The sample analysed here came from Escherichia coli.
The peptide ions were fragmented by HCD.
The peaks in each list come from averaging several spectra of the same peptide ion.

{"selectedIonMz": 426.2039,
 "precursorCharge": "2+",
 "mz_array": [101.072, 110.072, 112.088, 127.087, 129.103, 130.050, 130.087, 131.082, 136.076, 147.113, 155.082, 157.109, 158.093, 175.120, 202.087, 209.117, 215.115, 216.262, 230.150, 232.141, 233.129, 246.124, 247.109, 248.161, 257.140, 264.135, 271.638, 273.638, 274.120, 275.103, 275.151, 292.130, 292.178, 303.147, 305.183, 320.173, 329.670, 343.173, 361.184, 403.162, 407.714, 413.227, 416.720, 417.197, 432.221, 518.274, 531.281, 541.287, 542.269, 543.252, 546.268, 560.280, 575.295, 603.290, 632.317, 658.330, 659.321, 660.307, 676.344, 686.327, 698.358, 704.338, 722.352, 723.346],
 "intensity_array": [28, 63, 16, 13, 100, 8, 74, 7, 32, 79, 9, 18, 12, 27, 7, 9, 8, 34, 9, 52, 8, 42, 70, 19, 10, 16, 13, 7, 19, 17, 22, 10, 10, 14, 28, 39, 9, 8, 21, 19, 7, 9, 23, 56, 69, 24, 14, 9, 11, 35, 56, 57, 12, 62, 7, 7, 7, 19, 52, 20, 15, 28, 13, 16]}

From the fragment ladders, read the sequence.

Taking the precursor at m/z 426.2039 with its charge of 2+, we get a neutral mass of 850.393 Da.

Reading from the C-terminal end, the y series starts at water plus a proton (19.018):
y1 175.120: +156.102 = R
y2 232.141: +57.021 = G
y3 361.184: +129.043 = E
y4 432.221: +71.037 = A
y5 560.280: +128.059 = Q
y6 723.346: +163.066 = Y
MH+ minus the last y ion: 128.05 = Q

The match is QYQAEGR (calculated mass 850.393 Da).

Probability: 99%
Assignments:
  101.072 a1
  112.088 immonium R-NH3
  136.076 immonium Y
  157.109 y1-H2O
  158.093 y1-NH3
  175.120 y1
  215.115 y2-NH3
  232.141 y2
  264.135 a2
  271.638 y5-H2O++
  274.120 b2-H2O
  275.103 b2-NH3
  292.130 b2
  343.173 y3-H2O
  361.184 y3
  403.162 b3-NH3
  417.197 parent-H2O++
  432.221 y4
  542.269 y5-H2O
  543.252 y5-NH3
  560.280 y5
  723.346 y6